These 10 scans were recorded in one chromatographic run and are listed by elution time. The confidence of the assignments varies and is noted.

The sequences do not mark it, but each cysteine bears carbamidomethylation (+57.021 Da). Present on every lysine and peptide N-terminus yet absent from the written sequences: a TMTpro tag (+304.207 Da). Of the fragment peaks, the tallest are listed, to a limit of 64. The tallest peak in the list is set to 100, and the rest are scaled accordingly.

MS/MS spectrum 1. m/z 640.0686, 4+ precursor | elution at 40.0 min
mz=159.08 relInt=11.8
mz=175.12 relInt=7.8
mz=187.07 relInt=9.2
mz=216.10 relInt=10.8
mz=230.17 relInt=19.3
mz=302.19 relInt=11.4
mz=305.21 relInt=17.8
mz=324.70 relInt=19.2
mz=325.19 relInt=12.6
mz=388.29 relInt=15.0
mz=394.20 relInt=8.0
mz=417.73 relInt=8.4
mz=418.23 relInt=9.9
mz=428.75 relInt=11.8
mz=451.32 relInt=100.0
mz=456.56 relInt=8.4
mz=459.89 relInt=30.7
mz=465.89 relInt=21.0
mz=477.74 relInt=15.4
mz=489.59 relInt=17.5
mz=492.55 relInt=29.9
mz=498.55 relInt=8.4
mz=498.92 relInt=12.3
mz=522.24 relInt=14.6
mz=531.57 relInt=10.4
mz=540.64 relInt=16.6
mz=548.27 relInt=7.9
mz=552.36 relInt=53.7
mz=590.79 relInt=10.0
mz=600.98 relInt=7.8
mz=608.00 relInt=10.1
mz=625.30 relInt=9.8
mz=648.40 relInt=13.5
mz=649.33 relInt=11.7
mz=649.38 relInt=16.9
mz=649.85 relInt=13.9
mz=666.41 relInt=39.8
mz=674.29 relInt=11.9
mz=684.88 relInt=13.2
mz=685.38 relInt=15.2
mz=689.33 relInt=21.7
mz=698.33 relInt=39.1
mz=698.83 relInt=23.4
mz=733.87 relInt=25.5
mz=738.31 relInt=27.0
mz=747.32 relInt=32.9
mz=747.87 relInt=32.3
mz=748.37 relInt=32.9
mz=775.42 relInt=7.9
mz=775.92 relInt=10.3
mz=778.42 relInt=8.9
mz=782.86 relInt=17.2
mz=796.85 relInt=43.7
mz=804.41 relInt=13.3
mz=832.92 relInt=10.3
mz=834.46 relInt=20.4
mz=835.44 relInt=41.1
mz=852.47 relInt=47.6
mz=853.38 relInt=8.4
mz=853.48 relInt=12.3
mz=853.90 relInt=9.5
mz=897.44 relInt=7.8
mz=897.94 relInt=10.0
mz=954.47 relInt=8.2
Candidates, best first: {"T(ph)RSRS(ph)PESQVIGENTK": "55%", "TRS(ph)RS(ph)PESQVIGENTK": "30%", "T(ph)RS(ph)RSPESQVIGENTK": "10%"}
Too few site-determining ions to place the modification firmly.
Measured neutral mass: 2556.245 Da
Peak annotations under the best match: 159.08: internal-GE-28, 187.07: internal-GE, 216.10: internal-SQ, 305.21: whole tag, 324.70: y3-18(2+), 325.19: y3-17(2+), 417.73: y5-18(2+), 418.23: y5-17(2+), 451.32: y1, 477.74: b5-98(2+), 498.55: b9(3+), 531.57: b10(3+), 552.36: y2, 590.79: b7-98(2+), 625.30: b2-17, 648.40: y3-18, 649.38: y3-17, 666.41: y3, 674.29: b8-18(2+), 698.33: b9-98(2+), 738.31: b9-18(2+), 747.32: b9(2+), 747.87: b10-98(2+), 748.37: b10-98(2+) 13C, 778.42: y4-17, 796.85: b10(2+), 804.41: b11-98(2+), 832.92: b12-98(2+), 834.46: y5-18, 835.44: y5-17, 852.47: y5, 897.44: b13-98(2+), 897.94: b13-98(2+) 13C, 954.47: b5-98

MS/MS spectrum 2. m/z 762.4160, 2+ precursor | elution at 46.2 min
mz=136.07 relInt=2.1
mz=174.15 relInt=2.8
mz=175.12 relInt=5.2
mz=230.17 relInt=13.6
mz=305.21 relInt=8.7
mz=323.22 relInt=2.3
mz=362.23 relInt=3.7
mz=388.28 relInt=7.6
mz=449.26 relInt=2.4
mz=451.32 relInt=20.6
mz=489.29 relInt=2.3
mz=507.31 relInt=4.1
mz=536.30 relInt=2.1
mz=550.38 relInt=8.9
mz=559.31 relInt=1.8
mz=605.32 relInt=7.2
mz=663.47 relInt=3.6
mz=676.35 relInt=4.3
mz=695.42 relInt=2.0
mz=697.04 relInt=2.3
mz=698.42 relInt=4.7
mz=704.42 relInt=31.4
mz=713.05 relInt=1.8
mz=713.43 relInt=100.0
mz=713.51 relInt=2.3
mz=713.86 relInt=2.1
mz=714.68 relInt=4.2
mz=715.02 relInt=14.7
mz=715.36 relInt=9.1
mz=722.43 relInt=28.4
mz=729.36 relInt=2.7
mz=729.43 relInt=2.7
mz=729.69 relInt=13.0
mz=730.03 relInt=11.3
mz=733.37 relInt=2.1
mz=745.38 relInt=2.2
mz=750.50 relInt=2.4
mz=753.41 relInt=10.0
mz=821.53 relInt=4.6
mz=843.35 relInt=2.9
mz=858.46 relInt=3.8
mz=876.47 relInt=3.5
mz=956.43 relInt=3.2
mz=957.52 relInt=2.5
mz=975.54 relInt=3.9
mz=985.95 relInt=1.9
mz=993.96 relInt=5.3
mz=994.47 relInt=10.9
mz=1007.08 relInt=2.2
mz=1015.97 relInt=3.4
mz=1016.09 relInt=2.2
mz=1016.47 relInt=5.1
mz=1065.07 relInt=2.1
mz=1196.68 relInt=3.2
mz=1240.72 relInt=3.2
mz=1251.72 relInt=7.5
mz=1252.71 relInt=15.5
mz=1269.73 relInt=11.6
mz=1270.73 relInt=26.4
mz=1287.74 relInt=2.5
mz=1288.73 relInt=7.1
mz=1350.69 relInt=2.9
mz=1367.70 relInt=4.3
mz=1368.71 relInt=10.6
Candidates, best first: {"GSSS(ph)ASIVK": "95%"}
PTMs: phosphorylation on S4; Intensity explained: 38%; Bonds covered: 8 of 8; Species: Homo sapiens; Measured neutral mass: 1522.817 Da
Peak annotations: 305.21: whole tag, 362.23: b1, 449.26: b2, 451.32: y1, 489.29: y7-98(2+), 536.30: b3, 550.38: y2, 605.32: b4-98, 663.47: y3, 676.35: b5-98, 713.43: prec-98(2+), 750.50: y4, 753.41: prec-18(2+), 821.53: y5, 843.35: b6-18, 876.47: b7-98, 956.43: b7-18, 975.54: b8-98

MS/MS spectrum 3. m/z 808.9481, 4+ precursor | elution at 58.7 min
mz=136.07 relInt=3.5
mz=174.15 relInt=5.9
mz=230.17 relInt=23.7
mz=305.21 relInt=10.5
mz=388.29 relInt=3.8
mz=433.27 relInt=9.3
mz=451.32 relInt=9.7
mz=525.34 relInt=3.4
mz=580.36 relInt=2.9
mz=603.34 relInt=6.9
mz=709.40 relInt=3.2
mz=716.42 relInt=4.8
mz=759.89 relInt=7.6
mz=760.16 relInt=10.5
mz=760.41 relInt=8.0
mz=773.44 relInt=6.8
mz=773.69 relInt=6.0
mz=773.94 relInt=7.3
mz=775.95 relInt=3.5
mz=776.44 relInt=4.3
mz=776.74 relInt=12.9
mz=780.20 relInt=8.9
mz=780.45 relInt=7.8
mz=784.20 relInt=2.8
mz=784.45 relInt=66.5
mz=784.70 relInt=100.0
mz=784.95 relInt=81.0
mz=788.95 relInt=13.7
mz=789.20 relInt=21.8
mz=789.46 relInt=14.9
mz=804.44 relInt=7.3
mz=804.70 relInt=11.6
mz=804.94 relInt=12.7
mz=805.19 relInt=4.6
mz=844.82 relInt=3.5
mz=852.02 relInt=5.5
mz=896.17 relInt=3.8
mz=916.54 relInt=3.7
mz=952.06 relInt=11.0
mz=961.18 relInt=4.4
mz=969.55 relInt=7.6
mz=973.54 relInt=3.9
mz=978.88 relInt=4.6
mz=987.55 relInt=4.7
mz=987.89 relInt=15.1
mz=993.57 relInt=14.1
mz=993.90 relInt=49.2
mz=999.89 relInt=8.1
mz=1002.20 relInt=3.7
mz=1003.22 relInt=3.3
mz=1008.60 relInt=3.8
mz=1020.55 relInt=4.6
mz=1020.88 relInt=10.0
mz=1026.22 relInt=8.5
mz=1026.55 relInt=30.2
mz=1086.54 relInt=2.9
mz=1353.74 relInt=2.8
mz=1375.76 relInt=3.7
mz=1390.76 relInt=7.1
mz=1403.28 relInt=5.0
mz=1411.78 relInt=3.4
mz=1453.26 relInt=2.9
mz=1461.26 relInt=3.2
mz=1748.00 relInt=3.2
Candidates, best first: {"QTS(ph)LTSSQLAEEKKEEK": "50%", "QT(ph)SLTSSQLAEEKKEEK": "25%", "QTSLTS(ph)SQLAEEKKEEK": "10%", "QTSLTSS(ph)QLAEEKKEEK": "5%"}
Too few site-determining ions to place the modification firmly.
Species: Homo sapiens; Measured neutral mass: 3231.763 Da
Peak annotations under the best match: 305.21: whole tag, 433.27: b1, 451.32: y1, 525.34: y5(3+), 580.36: y2, 603.34: b3-98, 709.40: y3, 716.42: b4-98, 773.44: y12(3+), 784.45: prec-98(4+), 784.70: prec-98(4+) 13C, 784.95: prec-98(4+) 13C2, 804.44: prec-18(4+), 804.70: prec-18(4+) 13C, 804.94: prec-18(4+) 13C2, 805.19: prec-18(4+) 13C3, 844.82: y14(3+), 852.02: y6(2+), 916.54: y7(2+), 952.06: y8(2+), 1008.60: y9(2+)

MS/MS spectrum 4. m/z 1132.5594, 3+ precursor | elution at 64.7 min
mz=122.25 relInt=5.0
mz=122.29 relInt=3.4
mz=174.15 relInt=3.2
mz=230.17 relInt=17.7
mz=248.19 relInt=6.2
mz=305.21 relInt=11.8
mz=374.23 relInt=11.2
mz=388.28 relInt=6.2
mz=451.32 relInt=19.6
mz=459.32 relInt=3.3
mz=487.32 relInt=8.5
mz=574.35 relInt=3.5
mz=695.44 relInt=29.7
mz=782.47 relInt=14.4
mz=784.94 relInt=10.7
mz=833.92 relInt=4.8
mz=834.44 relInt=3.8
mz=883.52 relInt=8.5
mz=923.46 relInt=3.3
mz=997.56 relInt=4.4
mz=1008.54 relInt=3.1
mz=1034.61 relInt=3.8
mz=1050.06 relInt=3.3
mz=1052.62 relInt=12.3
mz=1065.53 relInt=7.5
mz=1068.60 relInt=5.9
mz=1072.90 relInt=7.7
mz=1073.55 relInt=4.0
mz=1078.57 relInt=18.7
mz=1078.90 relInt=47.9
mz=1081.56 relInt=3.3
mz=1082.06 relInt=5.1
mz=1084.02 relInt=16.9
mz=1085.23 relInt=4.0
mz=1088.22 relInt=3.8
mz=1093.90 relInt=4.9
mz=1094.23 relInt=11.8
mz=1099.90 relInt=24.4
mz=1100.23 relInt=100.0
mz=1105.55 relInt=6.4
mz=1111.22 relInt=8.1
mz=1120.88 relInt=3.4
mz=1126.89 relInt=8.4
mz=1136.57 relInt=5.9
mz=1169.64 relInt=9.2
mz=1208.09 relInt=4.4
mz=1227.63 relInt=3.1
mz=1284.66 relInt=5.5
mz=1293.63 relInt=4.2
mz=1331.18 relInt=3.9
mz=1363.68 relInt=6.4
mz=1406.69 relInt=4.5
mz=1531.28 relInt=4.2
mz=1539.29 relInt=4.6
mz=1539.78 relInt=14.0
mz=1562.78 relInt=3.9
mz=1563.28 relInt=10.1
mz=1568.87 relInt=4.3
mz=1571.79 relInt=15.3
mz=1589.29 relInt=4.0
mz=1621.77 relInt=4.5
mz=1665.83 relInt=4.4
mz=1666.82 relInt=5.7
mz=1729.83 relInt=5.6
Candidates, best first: {"S(ph)ISGTSTSEKPNSM(ox)DTANTSPFK": "90%"}
PTMs: phosphorylation on S1 and oxidation on M14; Intensity explained: 35%; Bonds covered: 10 of 22; Species: Homo sapiens; Measured neutral mass: 3394.656 Da
Peak annotations: 305.21: whole tag, 451.32: y1, 487.32: b2-98, 574.35: b3-98, 695.44: y3, 782.47: y4, 784.94: b10-98(2+), 833.92: b10(2+), 883.52: y5, 997.56: y6, 1068.60: y7, 1081.56: y14(2+), 1082.06: y14(2+) 13C, 1099.90: prec-98(3+), 1111.22: prec-64(3+), 1126.89: prec-17(3+), 1136.57: b9-98, 1169.64: y8, 1208.09: b18-98(2+), 1284.66: y9, 1568.87: b10-98, 1665.83: y13-64, 1666.82: y13-64 13C, 1729.83: y13

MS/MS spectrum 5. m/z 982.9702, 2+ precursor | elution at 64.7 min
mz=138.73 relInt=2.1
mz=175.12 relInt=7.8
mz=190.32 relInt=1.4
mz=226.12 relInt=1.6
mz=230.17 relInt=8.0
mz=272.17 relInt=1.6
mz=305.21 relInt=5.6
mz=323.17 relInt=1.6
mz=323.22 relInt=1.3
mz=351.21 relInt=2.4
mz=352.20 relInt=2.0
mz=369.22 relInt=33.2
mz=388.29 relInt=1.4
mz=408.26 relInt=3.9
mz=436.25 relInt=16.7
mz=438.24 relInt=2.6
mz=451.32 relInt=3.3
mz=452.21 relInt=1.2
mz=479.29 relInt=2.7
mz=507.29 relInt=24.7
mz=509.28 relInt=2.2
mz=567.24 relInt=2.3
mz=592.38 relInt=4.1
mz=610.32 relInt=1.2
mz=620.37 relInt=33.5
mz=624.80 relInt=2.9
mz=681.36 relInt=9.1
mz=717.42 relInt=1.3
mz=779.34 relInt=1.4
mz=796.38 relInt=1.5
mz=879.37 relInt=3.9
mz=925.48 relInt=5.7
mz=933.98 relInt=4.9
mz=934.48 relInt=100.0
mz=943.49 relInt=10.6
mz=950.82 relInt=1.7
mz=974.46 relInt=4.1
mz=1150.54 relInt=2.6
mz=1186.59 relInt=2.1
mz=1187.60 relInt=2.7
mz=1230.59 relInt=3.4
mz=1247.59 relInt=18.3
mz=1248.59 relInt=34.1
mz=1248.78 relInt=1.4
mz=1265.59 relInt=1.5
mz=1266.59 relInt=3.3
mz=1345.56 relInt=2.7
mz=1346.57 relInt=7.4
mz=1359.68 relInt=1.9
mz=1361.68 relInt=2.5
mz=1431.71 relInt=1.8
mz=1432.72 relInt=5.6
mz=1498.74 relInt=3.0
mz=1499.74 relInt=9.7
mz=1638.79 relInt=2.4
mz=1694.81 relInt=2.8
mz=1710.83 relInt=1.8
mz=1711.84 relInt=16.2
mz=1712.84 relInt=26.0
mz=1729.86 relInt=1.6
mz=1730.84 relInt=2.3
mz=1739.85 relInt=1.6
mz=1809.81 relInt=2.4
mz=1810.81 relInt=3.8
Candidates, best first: {"MALPPQEDATAS(ph)PPR": "99%"}
PTMs: phosphorylation on S12; Intensity explained: 43%; Bonds covered: 8 of 14; Species: Homo sapiens; Measured neutral mass: 1963.926 Da
Peak annotations: 175.12: y1, 272.17: y2, 305.21: whole tag, 323.17: internal-PPQ, 351.21: y3-18, 352.20: y3-17, 369.22: y3, 408.26: a1, 436.25: b1, 438.24: y4-98, 452.21: internal-PPQE, 479.29: a2, 507.29: b2, 509.28: y5-98, 567.24: y10-18(2+), 592.38: a3, 610.32: y6-98, 620.37: b3, 681.36: y7-98, 717.42: b4, 779.34: y7, 796.38: y8-98, 933.98: prec-98(2+), 974.46: prec-17(2+), 1150.54: y11-98, 1186.59: b8, 1187.60: b8 13C, 1247.59: y12-98, 1345.56: y12, 1431.71: y14-98, 1498.74: b12-98

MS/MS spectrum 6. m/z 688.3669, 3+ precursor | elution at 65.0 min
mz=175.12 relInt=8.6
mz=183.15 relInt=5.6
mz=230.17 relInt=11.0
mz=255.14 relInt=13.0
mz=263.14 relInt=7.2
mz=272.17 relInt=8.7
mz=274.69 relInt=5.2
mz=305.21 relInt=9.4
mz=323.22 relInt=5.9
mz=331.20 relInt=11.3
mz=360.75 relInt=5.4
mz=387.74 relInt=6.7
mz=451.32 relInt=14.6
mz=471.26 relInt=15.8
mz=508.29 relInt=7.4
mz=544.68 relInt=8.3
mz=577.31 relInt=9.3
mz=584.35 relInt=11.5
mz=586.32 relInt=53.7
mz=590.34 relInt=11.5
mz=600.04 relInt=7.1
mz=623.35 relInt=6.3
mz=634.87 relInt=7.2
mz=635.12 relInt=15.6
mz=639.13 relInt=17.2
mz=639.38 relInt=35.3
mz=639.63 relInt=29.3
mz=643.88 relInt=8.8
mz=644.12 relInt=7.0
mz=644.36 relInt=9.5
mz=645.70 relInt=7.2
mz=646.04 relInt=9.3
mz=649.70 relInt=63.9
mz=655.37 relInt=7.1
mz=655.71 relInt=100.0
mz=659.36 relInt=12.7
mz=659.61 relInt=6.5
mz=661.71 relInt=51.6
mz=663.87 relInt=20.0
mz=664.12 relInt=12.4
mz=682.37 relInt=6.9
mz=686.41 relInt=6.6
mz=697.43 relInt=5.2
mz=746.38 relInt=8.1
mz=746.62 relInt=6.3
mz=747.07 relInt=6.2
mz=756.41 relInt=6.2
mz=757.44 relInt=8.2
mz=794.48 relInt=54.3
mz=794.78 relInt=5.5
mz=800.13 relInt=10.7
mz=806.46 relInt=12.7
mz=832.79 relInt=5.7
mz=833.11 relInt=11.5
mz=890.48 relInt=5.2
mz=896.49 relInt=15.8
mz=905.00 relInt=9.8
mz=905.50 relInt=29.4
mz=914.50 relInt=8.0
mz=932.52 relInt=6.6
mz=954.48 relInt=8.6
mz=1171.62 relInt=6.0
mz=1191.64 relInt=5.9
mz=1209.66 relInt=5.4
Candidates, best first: {"RAELPGSSS(ph)PLLAQPR": "90%", "RAELPGSS(ph)SPLLAQPR": "10%"}
Too few site-determining ions to place the modification firmly.
PTMs: phosphorylation on S9; Intensity explained: 37%; Bonds covered: 9 of 15; Species: Homo sapiens; Measured neutral mass: 2062.079 Da
Peak annotations under the best match: 175.12: y1, 255.14: y2-17, 272.17: y2, 305.21: whole tag, 331.20: b3(2+), 387.74: b4(2+), 471.26: y4, 508.29: b7(2+), 584.35: y5, 586.32: b9-98(2+), 644.36: b3-17, 655.71: prec-98(3+), 682.37: prec-18(3+), 697.43: y6, 757.44: b4-17, 794.48: y7, 1191.64: y12-98

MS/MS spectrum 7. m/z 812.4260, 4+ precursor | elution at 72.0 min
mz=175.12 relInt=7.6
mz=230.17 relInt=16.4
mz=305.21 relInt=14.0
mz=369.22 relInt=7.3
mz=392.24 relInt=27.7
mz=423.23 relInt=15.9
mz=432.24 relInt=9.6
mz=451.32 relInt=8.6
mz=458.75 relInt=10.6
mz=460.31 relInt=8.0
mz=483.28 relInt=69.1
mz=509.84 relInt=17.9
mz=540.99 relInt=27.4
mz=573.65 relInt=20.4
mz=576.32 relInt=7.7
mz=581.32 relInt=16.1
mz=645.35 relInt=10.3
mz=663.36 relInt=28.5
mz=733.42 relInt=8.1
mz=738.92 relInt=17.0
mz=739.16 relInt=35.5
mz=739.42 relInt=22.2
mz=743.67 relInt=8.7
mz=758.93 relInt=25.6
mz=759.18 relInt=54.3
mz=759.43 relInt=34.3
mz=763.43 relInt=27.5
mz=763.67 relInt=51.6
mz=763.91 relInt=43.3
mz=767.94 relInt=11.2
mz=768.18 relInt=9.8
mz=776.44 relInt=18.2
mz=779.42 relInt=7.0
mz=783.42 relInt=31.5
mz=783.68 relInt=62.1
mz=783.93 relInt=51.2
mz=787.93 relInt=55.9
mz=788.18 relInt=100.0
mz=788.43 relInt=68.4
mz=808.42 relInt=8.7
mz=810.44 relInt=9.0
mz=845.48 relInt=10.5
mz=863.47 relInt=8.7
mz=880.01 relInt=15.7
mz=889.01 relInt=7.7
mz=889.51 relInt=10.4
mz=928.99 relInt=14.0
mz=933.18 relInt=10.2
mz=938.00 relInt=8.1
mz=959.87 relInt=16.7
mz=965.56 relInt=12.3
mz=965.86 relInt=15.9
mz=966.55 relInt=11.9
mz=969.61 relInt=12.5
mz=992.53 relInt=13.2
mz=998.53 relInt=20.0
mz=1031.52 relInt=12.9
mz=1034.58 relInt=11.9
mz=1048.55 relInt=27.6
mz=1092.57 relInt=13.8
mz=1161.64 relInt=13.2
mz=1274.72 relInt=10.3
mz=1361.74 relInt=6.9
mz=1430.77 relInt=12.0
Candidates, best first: {"SPSSLSANIISS(ph)PKGS(ph)PSSSRK": "90%", "SPSSLSANIIS(ph)SPKGS(ph)PSSSRK": "10%"}
Too few site-determining ions to place the modification firmly.
PTMs: phosphorylation on S12 and phosphorylation on S16; Intensity explained: 41%; Bonds covered: 12 of 21; Species: Homo sapiens; Measured neutral mass: 3245.675 Da
Peak annotations under the best match: 305.21: whole tag, 392.24: b1, 451.32: y1, 483.28: y6(2+), 573.65: y10(3+), 576.32: b3, 645.35: b4-18, 663.36: b4, 776.44: b5, 787.93: prec-98(4+), 788.18: prec-98(4+) 13C, 788.43: prec-98(4+) 13C2, 863.47: b6, 938.00: y12-98(2+), 965.56: y6, 1031.52: b8-17, 1034.58: y7-98, 1048.55: b8, 1092.57: b16-98(2+), 1161.64: b9, 1274.72: b10, 1361.74: b11, 1430.77: b12-98

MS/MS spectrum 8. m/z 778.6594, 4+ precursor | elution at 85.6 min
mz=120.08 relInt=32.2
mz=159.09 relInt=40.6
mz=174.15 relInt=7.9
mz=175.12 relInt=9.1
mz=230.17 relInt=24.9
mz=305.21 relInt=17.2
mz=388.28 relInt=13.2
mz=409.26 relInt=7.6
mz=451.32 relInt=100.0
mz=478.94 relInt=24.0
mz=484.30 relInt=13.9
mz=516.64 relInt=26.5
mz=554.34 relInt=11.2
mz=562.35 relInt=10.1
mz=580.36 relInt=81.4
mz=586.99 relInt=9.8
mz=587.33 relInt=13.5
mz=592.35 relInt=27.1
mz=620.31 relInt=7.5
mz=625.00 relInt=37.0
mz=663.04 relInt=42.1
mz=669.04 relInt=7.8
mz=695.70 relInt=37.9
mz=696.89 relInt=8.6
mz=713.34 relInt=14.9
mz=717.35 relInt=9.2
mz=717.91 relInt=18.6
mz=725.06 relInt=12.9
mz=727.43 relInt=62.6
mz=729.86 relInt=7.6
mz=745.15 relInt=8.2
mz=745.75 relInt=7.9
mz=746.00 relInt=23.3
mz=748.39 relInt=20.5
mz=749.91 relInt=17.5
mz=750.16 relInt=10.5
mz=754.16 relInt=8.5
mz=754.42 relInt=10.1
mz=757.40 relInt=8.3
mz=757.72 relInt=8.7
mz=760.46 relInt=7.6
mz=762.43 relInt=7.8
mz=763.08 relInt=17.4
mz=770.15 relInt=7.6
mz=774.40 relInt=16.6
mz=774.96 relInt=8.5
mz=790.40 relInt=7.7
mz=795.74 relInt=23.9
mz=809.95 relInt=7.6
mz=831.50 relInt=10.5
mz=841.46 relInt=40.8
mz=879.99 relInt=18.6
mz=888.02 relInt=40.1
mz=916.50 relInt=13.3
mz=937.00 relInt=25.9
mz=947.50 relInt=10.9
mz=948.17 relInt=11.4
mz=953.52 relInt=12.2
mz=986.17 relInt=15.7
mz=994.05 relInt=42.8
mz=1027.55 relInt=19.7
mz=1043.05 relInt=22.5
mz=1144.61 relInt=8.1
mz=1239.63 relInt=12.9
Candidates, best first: {"TKENRQS(ph)IINPDWNFEK": "95%"}
PTMs: phosphorylation on S7; Intensity explained: 60%; Bonds covered: 8 of 16; Measured neutral mass: 3110.608 Da
Peak annotations: 120.08: imm. F, 159.09: imm. W, 305.21: whole tag, 451.32: y1, 484.30: b3(2+), 562.35: y2-18, 580.36: y2, 586.99: b9(3+), 587.33: b9(3+) 13C, 620.31: y7(2+), 625.00: b10(3+), 695.70: b12(3+), 717.91: b7-98(2+), 727.43: y3, 754.16: prec-98(4+), 757.72: b13(3+), 774.40: prec-17(4+), 795.74: b14(3+), 841.46: y4, 879.99: b9(2+), 888.02: b10-98(2+), 937.00: b10(2+), 994.05: b12-98(2+), 1027.55: y5, 1043.05: b12(2+), 1239.63: y7

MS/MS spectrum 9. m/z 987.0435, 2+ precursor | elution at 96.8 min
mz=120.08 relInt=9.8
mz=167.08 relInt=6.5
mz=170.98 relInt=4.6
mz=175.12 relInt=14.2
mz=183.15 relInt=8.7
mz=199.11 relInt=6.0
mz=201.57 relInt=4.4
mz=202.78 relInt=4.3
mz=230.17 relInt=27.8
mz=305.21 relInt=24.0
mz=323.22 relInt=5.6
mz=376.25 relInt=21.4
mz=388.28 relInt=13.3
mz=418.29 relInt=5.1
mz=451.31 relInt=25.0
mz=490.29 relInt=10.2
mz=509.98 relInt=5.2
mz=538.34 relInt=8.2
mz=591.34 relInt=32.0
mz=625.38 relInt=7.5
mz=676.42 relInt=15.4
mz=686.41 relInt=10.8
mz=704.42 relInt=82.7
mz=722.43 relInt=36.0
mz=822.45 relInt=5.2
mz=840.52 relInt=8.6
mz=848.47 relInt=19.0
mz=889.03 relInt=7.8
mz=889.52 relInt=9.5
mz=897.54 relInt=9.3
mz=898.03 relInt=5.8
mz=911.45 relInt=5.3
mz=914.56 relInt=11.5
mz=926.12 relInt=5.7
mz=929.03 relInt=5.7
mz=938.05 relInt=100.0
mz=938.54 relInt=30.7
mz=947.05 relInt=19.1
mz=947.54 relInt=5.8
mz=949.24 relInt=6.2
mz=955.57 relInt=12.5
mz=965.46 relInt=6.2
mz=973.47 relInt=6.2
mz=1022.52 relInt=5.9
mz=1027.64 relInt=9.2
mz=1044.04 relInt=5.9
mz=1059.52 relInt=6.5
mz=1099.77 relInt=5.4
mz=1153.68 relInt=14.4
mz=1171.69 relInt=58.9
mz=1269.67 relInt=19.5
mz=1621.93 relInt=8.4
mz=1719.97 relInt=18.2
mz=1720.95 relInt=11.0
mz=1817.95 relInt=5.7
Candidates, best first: {"ANTIPIIGS(ph)PSSK": "99%"}
PTMs: phosphorylation on S9; Intensity explained: 62%; Bonds covered: 10 of 12; Species: Homo sapiens; Measured neutral mass: 1972.072 Da
Peak annotations: 305.21: whole tag, 376.25: b1, 451.31: y1, 490.29: b2, 538.34: y2, 591.34: b3, 625.38: y3, 676.42: a4, 686.41: b4-18, 704.42: b4, 722.43: y4, 848.47: y6-98, 897.54: b6-17, 914.56: b6, 938.05: prec-98(2+), 1027.64: b7, 1059.52: y7, 1153.68: b9-98, 1171.69: y9-98, 1269.67: y9

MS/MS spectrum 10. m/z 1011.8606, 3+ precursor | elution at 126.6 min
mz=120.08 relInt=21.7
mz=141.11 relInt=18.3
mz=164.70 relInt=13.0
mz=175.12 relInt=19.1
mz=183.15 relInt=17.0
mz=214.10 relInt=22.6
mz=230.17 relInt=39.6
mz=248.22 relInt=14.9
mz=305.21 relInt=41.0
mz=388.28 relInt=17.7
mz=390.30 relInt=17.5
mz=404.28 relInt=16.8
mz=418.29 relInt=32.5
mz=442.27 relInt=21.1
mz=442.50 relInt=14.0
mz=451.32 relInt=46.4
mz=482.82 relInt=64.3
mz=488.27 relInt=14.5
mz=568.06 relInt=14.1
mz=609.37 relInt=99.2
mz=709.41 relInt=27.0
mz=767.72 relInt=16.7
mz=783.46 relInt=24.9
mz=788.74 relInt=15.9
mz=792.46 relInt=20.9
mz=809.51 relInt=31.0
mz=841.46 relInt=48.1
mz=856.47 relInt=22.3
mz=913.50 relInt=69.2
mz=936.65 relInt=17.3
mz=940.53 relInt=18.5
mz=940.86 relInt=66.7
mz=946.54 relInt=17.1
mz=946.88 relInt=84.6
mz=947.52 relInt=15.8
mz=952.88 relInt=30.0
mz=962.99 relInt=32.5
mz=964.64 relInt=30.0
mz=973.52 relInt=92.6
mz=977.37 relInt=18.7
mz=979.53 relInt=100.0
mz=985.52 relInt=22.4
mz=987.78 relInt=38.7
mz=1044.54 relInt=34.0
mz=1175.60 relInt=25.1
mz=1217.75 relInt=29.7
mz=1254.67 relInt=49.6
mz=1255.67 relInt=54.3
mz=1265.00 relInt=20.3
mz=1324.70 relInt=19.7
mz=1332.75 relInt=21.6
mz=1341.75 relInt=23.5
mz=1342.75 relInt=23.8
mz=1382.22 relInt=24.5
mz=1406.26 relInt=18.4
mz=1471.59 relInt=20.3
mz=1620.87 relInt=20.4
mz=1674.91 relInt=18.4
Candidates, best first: {"LGGKPSS(ph)PSLS(ph)PLMGFGSNK": "70%", "LGGKPS(ph)SPSLS(ph)PLMGFGSNK": "10%", "LGGKPSS(ph)PS(ph)LSPLMGFGSNK": "5%"}
Too few site-determining ions to place the modification firmly.
Species: Homo sapiens; Measured neutral mass: 3032.560 Da
Peak annotations under the best match: 120.08: imm. F, 305.21: whole tag, 390.30: a1, 418.29: b1, 451.32: y1, 482.82: b4(2+), 609.37: b7-98(2+), 709.41: y4, 841.46: b11-98(2+), 856.47: y5, 913.50: y6, 964.64: b4, 1044.54: y7, 1217.75: b7-98, 1254.67: y9, 1255.67: y9 13C, 1620.87: y13-98

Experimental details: Species in the dataset: Homo sapiens and Bos taurus. Sample conditions: strain: Expi293; material: cell line tryptic peptides; treatment: pooled quench conditions; extract: phosphopeptide enriched (Zr IMAC); pooled channels: Tris, hydroxylamine, methylamine quench. Proteins were subjected to digestion with trypsin. The instrument was Orbitrap Ascend, and the fragmentation method was HCD.